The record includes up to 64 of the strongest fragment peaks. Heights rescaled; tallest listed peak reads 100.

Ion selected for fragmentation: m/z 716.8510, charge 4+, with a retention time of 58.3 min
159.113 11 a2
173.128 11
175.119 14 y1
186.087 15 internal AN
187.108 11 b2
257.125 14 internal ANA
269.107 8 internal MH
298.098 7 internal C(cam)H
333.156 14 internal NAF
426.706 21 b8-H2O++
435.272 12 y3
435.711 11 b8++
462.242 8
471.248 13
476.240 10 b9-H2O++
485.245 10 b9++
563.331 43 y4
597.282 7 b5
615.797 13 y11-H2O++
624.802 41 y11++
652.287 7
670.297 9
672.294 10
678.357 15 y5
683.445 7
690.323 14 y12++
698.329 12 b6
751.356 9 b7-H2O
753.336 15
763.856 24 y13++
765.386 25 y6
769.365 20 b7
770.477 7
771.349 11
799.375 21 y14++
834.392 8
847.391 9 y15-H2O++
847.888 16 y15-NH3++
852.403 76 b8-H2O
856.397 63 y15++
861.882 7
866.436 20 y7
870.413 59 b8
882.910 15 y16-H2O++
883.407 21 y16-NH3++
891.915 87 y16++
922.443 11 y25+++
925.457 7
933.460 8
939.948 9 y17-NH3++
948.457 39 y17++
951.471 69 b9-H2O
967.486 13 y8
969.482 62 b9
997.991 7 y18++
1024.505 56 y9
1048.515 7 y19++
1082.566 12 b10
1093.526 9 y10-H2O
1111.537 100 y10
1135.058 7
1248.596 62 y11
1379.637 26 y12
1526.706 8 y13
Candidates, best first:
1) VSIC(cam)HTATVIANAFMHSGTTSDQFLR [near certain, 99%]
Monoisotopic mass: 2863.3745 Da; Precursor error: +0.1 ppm; Bond coverage: 22 of 25; Source protein: 26S proteasome non-ATPase regulatory subunit 1 (Rpn2, Q9V3P6); Measured neutral mass: 2863.375 Da

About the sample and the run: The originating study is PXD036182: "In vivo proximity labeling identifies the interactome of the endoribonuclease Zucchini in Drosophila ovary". Taxon: Drosophila melanogaster. Sample details: material: ovary; genotype: transgenic Zucchini-TurboID; treatment: bait: Zucchini-TurboID; extract: streptavidin-enriched biotinylated peptides. The digest was prepared with trypsin. How were the spectra acquired? On Orbitrap Eclipse, using HCD.